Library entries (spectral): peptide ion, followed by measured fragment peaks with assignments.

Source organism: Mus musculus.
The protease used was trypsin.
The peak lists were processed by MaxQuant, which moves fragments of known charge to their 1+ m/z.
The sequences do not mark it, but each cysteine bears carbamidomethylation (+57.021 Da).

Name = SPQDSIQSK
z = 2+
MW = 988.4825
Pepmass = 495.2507
m/z: 101.071 | I: 18 <imm. Q> / m/z: 110.071 | I: 49 / m/z: 112.087 | I: 15 / m/z: 129.102 | I: 97 <y1-H2O+> / m/z: 130.086 | I: 24 <y1-NH3+> / m/z: 132.077 | I: 19 / m/z: 136.075 | I: 23 / m/z: 147.113 | I: 42 <y1+>
m/z: 157.097 | I: 33 <a2+> / m/z: 175.119 | I: 33 / m/z: 185.091 | I: 17 <b2+> / m/z: 209.091 | I: 20 / m/z: 210.025 | I: 32 / m/z: 226.119 | I: 31 / m/z: 234.145 | I: 20 <y2+> / m/z: 318.793 | I: 26
m/z: 363.790 | I: 38 / m/z: 381.798 | I: 29 / m/z: 405.732 | I: 15 / m/z: 408.787 | I: 26 / m/z: 422.732 | I: 22 / m/z: 423.740 | I: 100 / m/z: 425.737 | I: 25 / m/z: 426.798 | I: 22
m/z: 428.742 | I: 14 / m/z: 432.717 | I: 34 / m/z: 438.726 | I: 49 / m/z: 440.743 | I: 84 / m/z: 450.728 | I: 61 / m/z: 675.362 | I: 21 / m/z: 676.386 | I: 23 / m/z: 677.345 | I: 30 <y6+>
m/z: 746.405 | I: 18 / m/z: 747.434 | I: 45 / m/z: 762.372 | I: 40 / m/z: 788.378 | I: 27 <y7-NH3+> / m/z: 805.404 | I: 25 <y7+> / m/z: 876.414 | I: 24 / m/z: 902.458 | I: 60 <y8+> / m/z: 924.492 | I: 15
Assignment confidence: 0.99

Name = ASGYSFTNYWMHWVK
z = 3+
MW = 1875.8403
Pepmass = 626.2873
m/z: 113.071 | I: 9 / m/z: 120.081 | I: 24 <imm. F> / m/z: 129.102 | I: 15 <y1-H2O+> / m/z: 130.065 | I: 11 / m/z: 130.086 | I: 11 <y1-NH3+> / m/z: 131.082 | I: 35 <a2+> / m/z: 136.076 | I: 100 <imm. Y> / m/z: 147.113 | I: 19 <y1+>
m/z: 159.076 | I: 27 <b2+> / m/z: 159.092 | I: 33 <imm. W> / m/z: 193.097 | I: 19 / m/z: 198.087 | I: 17 <b3-H2O+> / m/z: 203.085 | I: 9 / m/z: 221.129 | I: 21 <int FT-CO> / m/z: 231.080 | I: 10 / m/z: 249.125 | I: 12 <int FT>
m/z: 249.156 | I: 9 / m/z: 295.142 | I: 15 / m/z: 329.192 | I: 9 / m/z: 414.163 | I: 12 / m/z: 432.260 | I: 9 <y3+> / m/z: 527.245 | I: 15 / m/z: 566.294 | I: 9 / m/z: 569.324 | I: 13 <y4+>
m/z: 673.397 | I: 19 / m/z: 700.361 | I: 11 <y5+> / m/z: 741.430 | I: 45 / m/z: 752.375 | I: 12 / m/z: 765.428 | I: 9 / m/z: 809.395 | I: 12 / m/z: 823.410 | I: 14 / m/z: 835.445 | I: 19
m/z: 886.445 | I: 11 <y6+> / m/z: 898.436 | I: 20 / m/z: 922.488 | I: 10 / m/z: 975.561 | I: 20 / m/z: 1049.489 | I: 10 / m/z: 1061.495 | I: 14 / m/z: 1148.535 | I: 27 / m/z: 1249.584 | I: 17
Assignment confidence: 0.99

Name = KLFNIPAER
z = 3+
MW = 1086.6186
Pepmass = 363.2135
m/z: 100.022 | I: 6 / m/z: 102.055 | I: 4 <imm. E> / m/z: 110.071 | I: 5 / m/z: 112.087 | I: 5 <imm. R-NH3> / m/z: 115.021 | I: 4 / m/z: 120.081 | I: 22 <imm. F> / m/z: 121.973 | I: 5 / m/z: 129.102 | I: 17
m/z: 130.086 | I: 6 / m/z: 136.075 | I: 14 / m/z: 141.101 | I: 6 <int PA-CO> / m/z: 144.047 | I: 10 / m/z: 147.113 | I: 12 / m/z: 160.042 | I: 5 / m/z: 169.096 | I: 4 <int PA> / m/z: 175.119 | I: 32 <y1+>
m/z: 176.020 | I: 5 / m/z: 192.015 | I: 10 / m/z: 198.124 | I: 5 / m/z: 217.052 | I: 5 / m/z: 235.062 | I: 5 / m/z: 236.629 | I: 21 <y4++> / m/z: 247.949 | I: 4 / m/z: 257.021 | I: 4
m/z: 265.959 | I: 5 / m/z: 276.954 | I: 14 / m/z: 304.162 | I: 6 <y2+> / m/z: 316.983 | I: 20 / m/z: 318.791 | I: 7 / m/z: 336.803 | I: 5 / m/z: 345.191 | I: 20 / m/z: 346.113 | I: 4
m/z: 375.199 | I: 30 <y3+> / m/z: 441.250 | I: 8 / m/z: 455.225 | I: 7 <y4-NH3+> / m/z: 458.274 | I: 11 / m/z: 472.251 | I: 100 <y4+> / m/z: 486.270 | I: 47 <b4-NH3+> / m/z: 503.298 | I: 12 <b4+> / m/z: 620.282 | I: 8
Assignment confidence: 0.99

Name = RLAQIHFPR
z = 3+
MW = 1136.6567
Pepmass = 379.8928
m/z: 110.071 | I: 38 <imm. H> / m/z: 120.081 | I: 12 <imm. F> / m/z: 129.102 | I: 11 / m/z: 130.065 | I: 5 / m/z: 136.076 | I: 11 / m/z: 147.113 | I: 5 / m/z: 149.023 | I: 6 / m/z: 157.133 | I: 9
m/z: 175.119 | I: 23 <y1+> / m/z: 197.128 | I: 9 / m/z: 215.139 | I: 7 / m/z: 217.052 | I: 4 / m/z: 244.164 | I: 4 / m/z: 248.948 | I: 44 / m/z: 265.961 | I: 5 / m/z: 266.958 | I: 100
m/z: 272.172 | I: 12 <y2+> / m/z: 288.203 | I: 15 / m/z: 316.796 | I: 8 / m/z: 323.020 | I: 15 / m/z: 341.228 | I: 8 <b3+> / m/z: 351.991 | I: 6 / m/z: 358.257 | I: 6 / m/z: 417.245 | I: 21
m/z: 419.239 | I: 25 <y3+> / m/z: 441.293 | I: 4 <a4+> / m/z: 444.294 | I: 14 / m/z: 451.262 | I: 7 / m/z: 469.287 | I: 25 <b4+> / m/z: 516.314 | I: 17 / m/z: 548.282 | I: 4 / m/z: 554.378 | I: 18 <a5+>
m/z: 556.299 | I: 29 <y4+> / m/z: 561.337 | I: 5 / m/z: 574.310 | I: 13 / m/z: 582.372 | I: 13 <b5+> / m/z: 600.381 | I: 11 / m/z: 691.436 | I: 5 <a6+> / m/z: 719.430 | I: 5 <b6+> / m/z: 1137.667 | I: 18 <p+>
Assignment confidence: 0.99

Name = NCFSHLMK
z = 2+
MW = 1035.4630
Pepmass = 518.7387
m/z: 102.055 | I: 25 / m/z: 110.072 | I: 29 <imm. H> / m/z: 120.081 | I: 31 <imm. F> / m/z: 129.102 | I: 67 <y1-H2O+> / m/z: 130.086 | I: 37 <y1-NH3+> / m/z: 132.077 | I: 73 / m/z: 136.076 | I: 100 / m/z: 147.113 | I: 64 <y1+>
m/z: 149.045 | I: 35 / m/z: 159.113 | I: 32 / m/z: 167.056 | I: 16 / m/z: 175.119 | I: 38 / m/z: 183.149 | I: 23 / m/z: 187.108 | I: 17 / m/z: 201.123 | I: 18 / m/z: 245.076 | I: 23
m/z: 251.150 | I: 16 / m/z: 262.151 | I: 28 / m/z: 275.081 | I: 31 <b2+> / m/z: 278.154 | I: 22 <y2+> / m/z: 281.052 | I: 39 / m/z: 283.141 | I: 27 / m/z: 284.088 | I: 24 / m/z: 299.062 | I: 100
m/z: 333.002 | I: 17 / m/z: 338.182 | I: 19 <int SHL> / m/z: 344.973 | I: 21 / m/z: 361.220 | I: 40 / m/z: 372.168 | I: 25 <int FSH> / m/z: 391.240 | I: 20 <y3+> / m/z: 413.130 | I: 23 / m/z: 415.036 | I: 23
m/z: 485.250 | I: 25 <int FSHL> / m/z: 492.261 | I: 88 / m/z: 605.347 | I: 45 / m/z: 615.329 | I: 37 <y5+> / m/z: 734.382 | I: 19 / m/z: 762.398 | I: 67 <y6+> / m/z: 932.416 | I: 16 / m/z: 959.405 | I: 23
Assignment confidence: 0.99